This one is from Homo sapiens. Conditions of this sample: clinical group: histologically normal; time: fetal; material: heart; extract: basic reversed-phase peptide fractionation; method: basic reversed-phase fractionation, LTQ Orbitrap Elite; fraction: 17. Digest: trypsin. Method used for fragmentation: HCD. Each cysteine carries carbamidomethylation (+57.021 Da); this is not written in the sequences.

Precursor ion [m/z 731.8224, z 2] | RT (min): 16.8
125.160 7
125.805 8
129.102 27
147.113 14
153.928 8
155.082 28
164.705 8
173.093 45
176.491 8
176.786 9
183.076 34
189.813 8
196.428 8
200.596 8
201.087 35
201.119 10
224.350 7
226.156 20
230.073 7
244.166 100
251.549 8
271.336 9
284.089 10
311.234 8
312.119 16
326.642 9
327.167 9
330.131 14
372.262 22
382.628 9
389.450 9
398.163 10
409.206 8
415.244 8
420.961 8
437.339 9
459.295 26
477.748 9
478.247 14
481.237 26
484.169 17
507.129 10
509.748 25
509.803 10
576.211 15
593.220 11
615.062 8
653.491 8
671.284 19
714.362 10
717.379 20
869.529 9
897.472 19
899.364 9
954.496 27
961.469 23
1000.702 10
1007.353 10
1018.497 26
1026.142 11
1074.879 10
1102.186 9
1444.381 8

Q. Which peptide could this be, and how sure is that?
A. EAEDGPM[+15.9949]EESKPK (secure)

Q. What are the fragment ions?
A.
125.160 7 ?
125.805 8 ?
129.102 27 y1-H2O
147.113 14 y1
153.928 8 ?
155.082 28 internal GP
164.705 8 ?
173.093 45 a2
176.491 8 ?
176.786 9 ?
183.076 34 b2-H2O
189.813 8 ?
196.428 8 ?
200.596 8 ?
201.087 35 b2
201.119 10 ?
224.350 7 ?
226.156 20 y2-H2O
230.073 7 ?
244.166 100 y2
251.549 8 ?
271.336 9 ?
284.089 10 ?
311.234 8 ?
312.119 16 b3-H2O
326.642 9 ?
327.167 9 ?
330.131 14 b3
372.262 22 y3
382.628 9 ?
389.450 9 ?
398.163 10 ?
409.206 8 ?
415.244 8 ?
420.961 8 ?
437.339 9 ?
459.295 26 y4
477.748 9 y9-CH4SO^2+
478.247 14 ?
481.237 26 y8^2+
484.169 17 b5-H2O
507.129 10 ?
509.748 25 y9^2+
509.803 10 ?
576.211 15 ?
593.220 11 ?
615.062 8 ?
653.491 8 ?
671.284 19 ?
714.362 10 ?
717.379 20 y6
869.529 9 ?
897.472 19 y8-CH4SO
899.364 9 ?
954.496 27 y9-CH4SO
961.469 23 y8
1000.702 10 ?
1007.353 10 ?
1018.497 26 y9
1026.142 11 ?
1074.879 10 ?
1102.186 9 ?
1444.381 8 ?

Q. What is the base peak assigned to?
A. The ion at m/z 244.166 is y2, corresponding to the last 2 residues (PK), charge 1+.

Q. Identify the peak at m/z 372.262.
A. The ion at m/z 372.262 is y3, corresponding to the last 3 residues (KPK), charge 1+.